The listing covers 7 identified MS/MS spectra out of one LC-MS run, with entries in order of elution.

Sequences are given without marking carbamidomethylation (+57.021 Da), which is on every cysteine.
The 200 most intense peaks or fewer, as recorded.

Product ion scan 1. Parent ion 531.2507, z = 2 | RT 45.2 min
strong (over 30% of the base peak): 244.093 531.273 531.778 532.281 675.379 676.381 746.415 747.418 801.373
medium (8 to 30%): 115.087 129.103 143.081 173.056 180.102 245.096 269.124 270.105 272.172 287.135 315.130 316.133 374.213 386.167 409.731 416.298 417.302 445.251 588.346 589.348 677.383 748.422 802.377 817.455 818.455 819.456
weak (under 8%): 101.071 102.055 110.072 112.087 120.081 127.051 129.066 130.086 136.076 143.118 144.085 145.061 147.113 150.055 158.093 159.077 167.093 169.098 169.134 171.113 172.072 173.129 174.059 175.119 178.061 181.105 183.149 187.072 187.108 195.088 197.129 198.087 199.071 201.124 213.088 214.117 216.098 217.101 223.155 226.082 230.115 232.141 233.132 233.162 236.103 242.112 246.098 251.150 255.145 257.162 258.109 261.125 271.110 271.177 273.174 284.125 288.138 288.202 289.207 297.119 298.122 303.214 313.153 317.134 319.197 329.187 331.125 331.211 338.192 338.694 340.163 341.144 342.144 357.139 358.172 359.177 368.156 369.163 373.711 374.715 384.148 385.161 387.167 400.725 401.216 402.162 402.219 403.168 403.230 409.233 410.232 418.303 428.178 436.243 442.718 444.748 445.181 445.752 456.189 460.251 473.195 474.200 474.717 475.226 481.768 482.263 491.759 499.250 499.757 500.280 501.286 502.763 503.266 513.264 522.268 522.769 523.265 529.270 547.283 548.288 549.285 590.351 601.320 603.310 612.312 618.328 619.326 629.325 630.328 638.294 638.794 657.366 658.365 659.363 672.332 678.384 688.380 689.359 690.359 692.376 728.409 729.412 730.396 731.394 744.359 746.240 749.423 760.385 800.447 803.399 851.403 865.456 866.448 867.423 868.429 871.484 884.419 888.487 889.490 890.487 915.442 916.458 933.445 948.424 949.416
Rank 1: LM(ox)GDEVEPR
Est. probability: 90%
Calculated mass: 1060.4859 Da
Backbone bonds with an ion: 8 of 8
Precursor neutral mass: 1060.487 Da
Stretches of unproven order: none
Fragment assignments:
102.055  Imm-E
112.087  Imm-R-17
158.093  y1-17
175.119  y1
197.129  b2-64
233.132  a2
255.145  y2-17
261.125  b2
272.172  y2
273.174  y2+i
401.216  y3
402.219  y3+i
474.717  y8^2
482.263  y4-18
499.250  prec-64^2
500.280  y4
501.286  y4+i
629.325  y5
630.328  y5+i
744.359  y6
801.373  y7
802.377  y7+i
948.424  y8

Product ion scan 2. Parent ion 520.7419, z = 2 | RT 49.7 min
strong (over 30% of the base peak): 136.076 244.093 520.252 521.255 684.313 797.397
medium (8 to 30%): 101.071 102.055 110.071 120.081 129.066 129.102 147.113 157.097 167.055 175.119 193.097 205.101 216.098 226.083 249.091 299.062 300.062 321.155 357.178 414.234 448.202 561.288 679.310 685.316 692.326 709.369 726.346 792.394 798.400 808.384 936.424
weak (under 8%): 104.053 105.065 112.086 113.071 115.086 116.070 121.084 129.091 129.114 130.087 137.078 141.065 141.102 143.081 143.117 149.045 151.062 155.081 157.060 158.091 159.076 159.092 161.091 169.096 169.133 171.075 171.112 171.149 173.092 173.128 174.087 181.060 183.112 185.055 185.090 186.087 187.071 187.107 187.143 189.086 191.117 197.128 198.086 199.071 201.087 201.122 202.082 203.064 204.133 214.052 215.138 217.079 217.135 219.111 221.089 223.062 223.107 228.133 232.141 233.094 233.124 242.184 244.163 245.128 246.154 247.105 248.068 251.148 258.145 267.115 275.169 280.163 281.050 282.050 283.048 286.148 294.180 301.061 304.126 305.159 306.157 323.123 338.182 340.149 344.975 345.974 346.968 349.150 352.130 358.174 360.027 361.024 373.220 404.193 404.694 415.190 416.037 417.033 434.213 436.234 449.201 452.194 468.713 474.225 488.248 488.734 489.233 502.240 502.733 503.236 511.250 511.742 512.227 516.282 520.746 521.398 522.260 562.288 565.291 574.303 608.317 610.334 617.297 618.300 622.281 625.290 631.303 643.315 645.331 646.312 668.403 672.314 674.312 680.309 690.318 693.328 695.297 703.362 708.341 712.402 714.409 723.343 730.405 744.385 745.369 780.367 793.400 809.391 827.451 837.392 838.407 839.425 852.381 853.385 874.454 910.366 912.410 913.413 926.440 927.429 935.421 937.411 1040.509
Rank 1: NELYSQMR
Est. probability: 90%
Calculated mass: 1039.4757 Da
Backbone bonds with an ion: 6 of 7
Precursor neutral mass: 1039.469 Da
Stretches of unproven order: Y4-S5
Fragment assignments:
101.071  Imm-Q
102.055  Imm-E
104.053  Imm-M
112.086  Imm-R-17
129.114  Imm-R
136.076  Imm-Y
137.078  Imm-Y+i
158.091  y1-17
175.119  y1
216.098  a2
226.083  b2-18
244.093  b2
306.157  y2
340.149  b3-17
357.178  b3
434.213  y3
503.236  y4-18
511.742  prec-18^2
512.227  prec-17^2
520.746  prec^2
684.313  y5
685.316  y5+i
780.367  y6-17
797.397  y6
798.400  y6+i
926.440  y7
Another precursor seems to contribute: GAGYMIKDEG, charge 2, m/z 520.74; its peaks: b2 129.066, b3 186.087, b4 349.150, y4 448.202, y5 561.288, y6 692.326, y8 912.410

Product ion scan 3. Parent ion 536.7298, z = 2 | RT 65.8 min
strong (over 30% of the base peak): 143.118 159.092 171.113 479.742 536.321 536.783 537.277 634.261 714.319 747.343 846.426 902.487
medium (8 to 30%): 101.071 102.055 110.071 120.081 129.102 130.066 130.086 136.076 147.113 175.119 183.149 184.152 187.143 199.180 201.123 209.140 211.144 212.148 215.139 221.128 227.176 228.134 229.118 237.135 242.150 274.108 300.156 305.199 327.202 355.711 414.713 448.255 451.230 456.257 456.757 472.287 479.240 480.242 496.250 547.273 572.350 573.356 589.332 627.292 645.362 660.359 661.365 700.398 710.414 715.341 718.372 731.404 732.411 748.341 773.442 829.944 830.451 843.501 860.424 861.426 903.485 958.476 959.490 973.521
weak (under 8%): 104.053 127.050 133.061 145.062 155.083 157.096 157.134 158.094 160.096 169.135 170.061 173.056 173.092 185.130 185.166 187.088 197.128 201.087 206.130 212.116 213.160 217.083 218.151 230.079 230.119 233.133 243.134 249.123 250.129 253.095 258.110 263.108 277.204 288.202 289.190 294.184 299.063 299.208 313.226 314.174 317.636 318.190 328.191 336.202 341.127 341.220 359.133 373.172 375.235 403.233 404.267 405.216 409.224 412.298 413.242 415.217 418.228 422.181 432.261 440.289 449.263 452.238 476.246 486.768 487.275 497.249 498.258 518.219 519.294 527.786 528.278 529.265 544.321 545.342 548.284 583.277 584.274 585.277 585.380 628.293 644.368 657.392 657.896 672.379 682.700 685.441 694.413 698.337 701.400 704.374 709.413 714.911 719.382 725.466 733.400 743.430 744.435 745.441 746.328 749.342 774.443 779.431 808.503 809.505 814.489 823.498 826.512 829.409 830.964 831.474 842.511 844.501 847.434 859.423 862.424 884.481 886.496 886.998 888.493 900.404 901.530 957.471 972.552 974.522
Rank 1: GDWSMSAYR
Est. probability: 90%
Calculated mass: 1071.4444 Da
Backbone bonds with an ion: 6 of 8
Precursor neutral mass: 1071.445 Da
Stretches of unproven order: G1-D2, A7-Y8
Fragment assignments:
104.053  Imm-M
136.076  Imm-Y
145.062  a2
158.094  y1-17
159.092  Imm-W
160.096  Imm-W+i
173.056  b2
175.119  y1
341.127  b3-18
359.133  b3
409.224  y3
496.250  y4
627.292  y5
628.293  y5+i
714.319  y6
900.404  y7
Another precursor seems to contribute: VAELIEEAAK, charge 2, m/z 536.80; its peaks: y1 147.113, b2 171.113, y2 218.151, b3 300.156, b4 413.242, y4 418.228, y5 547.273, y6 660.359, y7 773.442, y8 902.487, y9 973.521

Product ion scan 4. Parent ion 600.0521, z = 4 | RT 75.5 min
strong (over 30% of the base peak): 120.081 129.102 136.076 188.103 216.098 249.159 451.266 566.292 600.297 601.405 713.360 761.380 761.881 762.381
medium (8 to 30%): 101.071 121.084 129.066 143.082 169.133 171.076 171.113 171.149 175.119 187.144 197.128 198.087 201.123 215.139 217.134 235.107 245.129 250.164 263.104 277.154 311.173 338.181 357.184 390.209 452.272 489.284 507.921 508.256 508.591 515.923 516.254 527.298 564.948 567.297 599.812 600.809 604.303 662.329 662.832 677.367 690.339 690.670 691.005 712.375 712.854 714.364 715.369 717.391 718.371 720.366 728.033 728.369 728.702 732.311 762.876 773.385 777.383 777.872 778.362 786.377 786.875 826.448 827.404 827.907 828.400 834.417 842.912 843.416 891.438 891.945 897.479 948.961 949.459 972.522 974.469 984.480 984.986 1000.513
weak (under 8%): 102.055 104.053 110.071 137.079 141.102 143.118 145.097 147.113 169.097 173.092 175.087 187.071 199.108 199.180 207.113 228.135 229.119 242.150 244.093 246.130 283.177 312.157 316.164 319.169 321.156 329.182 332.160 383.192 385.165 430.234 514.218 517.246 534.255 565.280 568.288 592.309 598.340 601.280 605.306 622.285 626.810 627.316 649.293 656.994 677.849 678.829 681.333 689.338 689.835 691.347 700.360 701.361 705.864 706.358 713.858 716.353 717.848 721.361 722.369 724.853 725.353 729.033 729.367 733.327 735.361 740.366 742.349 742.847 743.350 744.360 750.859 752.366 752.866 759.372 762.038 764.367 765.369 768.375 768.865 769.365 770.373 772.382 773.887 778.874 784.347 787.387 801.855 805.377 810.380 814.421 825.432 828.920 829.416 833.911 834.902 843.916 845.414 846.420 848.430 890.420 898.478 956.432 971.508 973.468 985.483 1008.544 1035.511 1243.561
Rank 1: NTLTADKNENRQDALFDIYR
Est. probability: 99%
Calculated mass: 2396.1721 Da
Backbone bonds with an ion: 14 of 19
Precursor neutral mass: 2396.179 Da
Stretches of unproven order: N1-T2, D6-K7, N10-D13
Fragment assignments:
101.071  Imm-Q
102.055  Imm-E
120.081  Imm-F
121.084  Imm-F+i
136.076  Imm-Y
137.079  Imm-Y+i
145.097  TA-28 internal
173.092  TA internal
175.119  y1
187.071  AD internal
187.144  TL-28 internal
188.103  a2
197.128  TL-18 internal
198.087  b2-18
201.123  DI-28 internal
215.139  TL internal
216.098  b2
229.119  DI internal
235.107  FD-28 internal
244.093  NE internal
263.104  FD internal
311.173  b3-18
312.157  b3-17
321.156  y2-17
329.182  b3
338.181  y2
357.184  y5^2
430.234  b4
451.266  y3
452.272  y3+i
566.292  y4
567.297  y4+i
690.339  y17^3
690.670  y17^3+i
691.005  y17^3+2i
705.864  y11^2
713.360  y5
714.364  y5+i
715.369  y5+2i
728.033  y18^3
728.369  y18^3+i
728.702  y18^3+2i
729.033  y18^3+3i
742.349  b13-17^2
742.847  b13-17^2+i
743.350  b13-17^2+2i
750.859  b13^2
761.380  y12-18^2
761.881  y12-18^2+i
762.381  y12-18^2+2i
762.876  y12-18^2+3i
770.373  y12^2
786.377  b14^2
786.875  b14^2+i
826.448  y6
827.404  y13^2
827.907  y13^2+i
833.911  b15-18^2
842.912  b15^2
843.416  b15^2+i
843.916  b15^2+2i
897.479  y7
898.478  y7+i
948.961  y15^2
949.459  y15^2+i
984.480  y16^2
984.986  y16^2+i
985.483  y16^2+2i
Another precursor seems to contribute: LYPTADEYKLDVASGR, charge 3, m/z 599.97; its peaks: b2 277.154, y3 319.169, y4 390.209, y6 604.303, y7 717.391, y9 1008.544

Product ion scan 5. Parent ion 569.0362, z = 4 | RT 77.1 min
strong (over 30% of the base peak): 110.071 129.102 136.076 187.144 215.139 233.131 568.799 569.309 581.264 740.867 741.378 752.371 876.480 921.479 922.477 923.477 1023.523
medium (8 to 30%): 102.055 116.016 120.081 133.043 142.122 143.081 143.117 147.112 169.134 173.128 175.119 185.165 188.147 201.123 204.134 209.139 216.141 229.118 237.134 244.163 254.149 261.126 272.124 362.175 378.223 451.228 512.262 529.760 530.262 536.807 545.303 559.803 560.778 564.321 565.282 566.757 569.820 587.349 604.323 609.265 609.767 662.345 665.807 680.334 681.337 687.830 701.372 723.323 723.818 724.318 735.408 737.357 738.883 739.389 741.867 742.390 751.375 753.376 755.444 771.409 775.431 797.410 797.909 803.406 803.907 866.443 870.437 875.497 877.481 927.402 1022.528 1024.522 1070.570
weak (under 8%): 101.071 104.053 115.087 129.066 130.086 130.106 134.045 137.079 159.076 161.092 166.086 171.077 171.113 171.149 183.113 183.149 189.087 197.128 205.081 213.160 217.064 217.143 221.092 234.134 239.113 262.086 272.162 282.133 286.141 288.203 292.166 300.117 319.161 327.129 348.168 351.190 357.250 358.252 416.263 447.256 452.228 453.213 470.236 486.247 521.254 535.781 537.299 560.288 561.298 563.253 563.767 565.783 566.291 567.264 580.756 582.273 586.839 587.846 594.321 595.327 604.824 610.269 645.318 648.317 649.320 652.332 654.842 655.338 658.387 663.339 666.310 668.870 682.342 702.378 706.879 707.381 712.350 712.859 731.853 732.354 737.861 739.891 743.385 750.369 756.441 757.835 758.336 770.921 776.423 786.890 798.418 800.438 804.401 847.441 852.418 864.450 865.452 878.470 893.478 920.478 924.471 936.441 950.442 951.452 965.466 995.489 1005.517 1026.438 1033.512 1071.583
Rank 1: HVESQVLGDTHGNVVHLFER
Est. probability: 90%
Calculated mass: 2272.1349 Da
Backbone bonds with an ion: 14 of 19
Precursor neutral mass: 2272.116 Da
Stretches of unproven order: H1-V2, E3-S4, G12-N13, H16-L17, F18-E19
Fragment assignments:
101.071  Imm-Q
102.055  Imm-E
110.071  Imm-H
120.081  Imm-F
175.119  y1
209.139  a2
237.134  b2
282.133  b5-18^2
286.141  LGD internal
348.168  b3-18
351.190  y5^2
451.228  y3
453.213  b4
563.253  b5-18
581.264  b5
582.273  b5+i
604.323  y10^2
604.824  y10^2+i
654.842  y11^2
680.334  b6
681.337  b6+i
682.342  b6+2i
687.830  b13^2
701.372  y5
702.378  y5+i
712.350  y12^2
731.853  y13-18^2
732.354  y13-18^2+i
737.357  b14^2
737.861  b14^2+i
740.867  y13^2
786.890  b15^2
797.410  y14^2
797.909  y14^2+i
798.418  y14^2+2i
800.438  y6
965.466  b9
1070.570  y9
Another precursor seems to contribute: ITGITEEIMK, charge 2, m/z 567.81; its peaks: y1 147.112, b2 215.139, b3 272.162, y5 649.320, y6 750.369, y8 920.478

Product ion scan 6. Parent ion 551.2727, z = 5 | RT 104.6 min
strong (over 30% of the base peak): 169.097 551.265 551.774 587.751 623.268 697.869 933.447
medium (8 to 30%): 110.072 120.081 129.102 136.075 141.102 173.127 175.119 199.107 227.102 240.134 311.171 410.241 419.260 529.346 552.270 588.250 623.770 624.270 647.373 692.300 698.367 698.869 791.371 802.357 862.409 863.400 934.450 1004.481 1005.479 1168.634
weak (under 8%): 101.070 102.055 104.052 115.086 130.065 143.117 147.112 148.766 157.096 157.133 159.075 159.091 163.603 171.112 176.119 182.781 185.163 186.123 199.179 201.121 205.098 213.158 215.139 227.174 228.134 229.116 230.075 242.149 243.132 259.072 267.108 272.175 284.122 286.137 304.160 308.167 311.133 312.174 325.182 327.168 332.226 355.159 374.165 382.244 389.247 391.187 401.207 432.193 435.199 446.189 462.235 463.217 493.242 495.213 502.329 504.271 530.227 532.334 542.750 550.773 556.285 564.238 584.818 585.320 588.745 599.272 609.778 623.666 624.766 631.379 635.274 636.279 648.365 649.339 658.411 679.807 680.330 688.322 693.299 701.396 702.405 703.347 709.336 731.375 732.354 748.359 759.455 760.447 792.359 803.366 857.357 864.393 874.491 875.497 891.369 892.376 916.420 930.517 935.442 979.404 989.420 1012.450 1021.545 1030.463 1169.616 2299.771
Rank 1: HEVEVHCPADAIPEFFNIDLSGKK
Est. probability: 99%
Calculated mass: 2751.3327 Da
Backbone bonds with an ion: 17 of 23
Precursor neutral mass: 2751.327 Da
Stretches of unproven order: H1-E2, V3-E4, V5-C7, P8-A9, G22-K23
Fragment assignments:
102.055  Imm-E
110.072  Imm-H
120.081  Imm-F
129.102  y1-18
147.112  y1
267.108  b2
284.122  PAD internal
332.226  y3
355.159  PADA internal
419.260  y4
446.189  b7^2
495.213  b4
530.227  b9^2
532.334  y5
584.818  y10^2
585.320  y10^2+i
587.751  b10^2
588.250  b10^2+i
623.268  b11^2
623.770  b11^2+i
624.270  b11^2+2i
624.766  b11^2+3i
635.274  PEFFN internal
636.279  PEFFN internal+i
647.373  y6
649.339  y11^2
679.807  b12^2
697.869  y12^2
698.367  y12^2+i
698.869  y12^2+2i
748.359  PEFFNI internal
760.447  y7
874.491  y8
875.497  y8+i
891.369  b7
892.376  b7+i
1021.545  y9
1168.634  y10

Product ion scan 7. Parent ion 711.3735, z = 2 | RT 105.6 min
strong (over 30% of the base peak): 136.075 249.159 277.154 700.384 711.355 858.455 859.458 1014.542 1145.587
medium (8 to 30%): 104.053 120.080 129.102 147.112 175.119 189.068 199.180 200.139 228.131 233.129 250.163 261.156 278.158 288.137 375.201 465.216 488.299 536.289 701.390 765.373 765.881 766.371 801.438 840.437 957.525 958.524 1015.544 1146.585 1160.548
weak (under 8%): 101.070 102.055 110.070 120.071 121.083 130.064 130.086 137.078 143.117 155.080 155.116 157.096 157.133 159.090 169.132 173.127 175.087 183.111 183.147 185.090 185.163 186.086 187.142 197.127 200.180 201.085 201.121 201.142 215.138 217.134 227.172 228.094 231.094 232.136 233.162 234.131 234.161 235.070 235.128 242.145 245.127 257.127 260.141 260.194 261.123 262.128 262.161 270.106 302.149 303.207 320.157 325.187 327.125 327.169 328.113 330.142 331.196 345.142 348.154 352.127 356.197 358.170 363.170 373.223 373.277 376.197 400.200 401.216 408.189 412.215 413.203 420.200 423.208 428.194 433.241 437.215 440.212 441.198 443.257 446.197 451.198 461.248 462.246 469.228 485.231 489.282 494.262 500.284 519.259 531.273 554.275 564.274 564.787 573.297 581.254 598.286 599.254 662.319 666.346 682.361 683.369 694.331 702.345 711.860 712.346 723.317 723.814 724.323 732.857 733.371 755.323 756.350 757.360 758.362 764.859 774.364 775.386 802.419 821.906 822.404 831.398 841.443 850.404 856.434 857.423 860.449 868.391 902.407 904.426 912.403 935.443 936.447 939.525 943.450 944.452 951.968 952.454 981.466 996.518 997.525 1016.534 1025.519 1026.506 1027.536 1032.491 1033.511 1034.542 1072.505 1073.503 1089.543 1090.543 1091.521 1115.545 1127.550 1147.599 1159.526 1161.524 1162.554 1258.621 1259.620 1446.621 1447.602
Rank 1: YLMGVGTPDDILK
Est. probability: 99%
Calculated mass: 1420.7272 Da
Backbone bonds with an ion: 10 of 12
Precursor neutral mass: 1420.732 Da
Stretches of unproven order: Y1-L2, P8-D9
Fragment assignments:
104.053  Imm-M
129.102  y1-18
130.086  y1-17
136.075  Imm-Y
137.078  Imm-Y+i
147.112  y1
157.096  GV internal
189.068  MG internal
199.180  IL-28 internal
227.172  IL internal
249.159  a2
250.163  a2+i
260.194  y2
277.154  b2
278.158  b2+i
288.137  MGV internal
328.113  PDD internal
373.277  y3
401.216  y7^2
408.189  b3
441.198  PDDI internal
465.216  b4
488.299  y4
536.289  a5
564.274  b5
564.787  y11-17^2
573.297  y11^2
682.361  y6-18
683.369  y6-17
700.384  y6
701.390  y6+i
801.438  y7
840.437  y8-18
841.443  y8-18+i
858.455  y8
859.458  y8+i
939.525  y9-18
957.525  y9
958.524  y9+i
996.518  y10-18
997.525  y10-18+i
1014.542  y10
1015.544  y10+i
1127.550  y11-18
1145.587  y11
1146.585  y11+i
1162.554  b11

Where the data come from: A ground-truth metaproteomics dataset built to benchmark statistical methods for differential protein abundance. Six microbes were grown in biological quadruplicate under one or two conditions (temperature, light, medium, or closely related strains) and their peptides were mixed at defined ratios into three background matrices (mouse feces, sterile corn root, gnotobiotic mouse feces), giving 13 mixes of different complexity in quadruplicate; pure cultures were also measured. The peptides come from proteins digested with trypsin. Instrument and fragmentation method: Orbitrap Exploris 480, HCD.